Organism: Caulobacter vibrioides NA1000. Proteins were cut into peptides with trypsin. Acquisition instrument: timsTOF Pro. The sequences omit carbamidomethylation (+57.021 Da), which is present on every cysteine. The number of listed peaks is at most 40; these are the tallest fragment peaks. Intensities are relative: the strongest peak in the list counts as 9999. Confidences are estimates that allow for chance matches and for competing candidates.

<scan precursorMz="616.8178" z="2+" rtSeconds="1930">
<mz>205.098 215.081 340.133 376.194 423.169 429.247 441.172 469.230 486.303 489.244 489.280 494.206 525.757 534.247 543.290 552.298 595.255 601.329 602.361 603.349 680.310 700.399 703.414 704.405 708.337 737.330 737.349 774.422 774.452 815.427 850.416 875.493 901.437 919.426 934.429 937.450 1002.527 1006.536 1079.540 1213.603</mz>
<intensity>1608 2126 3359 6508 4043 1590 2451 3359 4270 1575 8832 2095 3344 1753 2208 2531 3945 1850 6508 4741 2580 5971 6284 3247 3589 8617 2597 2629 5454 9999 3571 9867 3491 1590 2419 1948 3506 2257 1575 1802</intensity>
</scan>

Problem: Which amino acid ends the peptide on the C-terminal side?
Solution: Arginine (R)

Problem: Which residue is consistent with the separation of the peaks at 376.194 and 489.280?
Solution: Gap: 113.086 | Match: leucine or isoleucine (L/I) | Residue mass: 113.084

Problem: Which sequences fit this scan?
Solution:
* EPMTATLLSNR, 0.99

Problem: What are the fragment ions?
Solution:
340.133: b3-H2O
376.194: y3
429.247: y8-H2O²⁺
441.172: b4-H2O
489.280: y4
543.290: y10-H2O²⁺
552.298: y10²⁺
602.361: y5
703.414: y6
774.452: y7
875.493: y8
1006.536: y9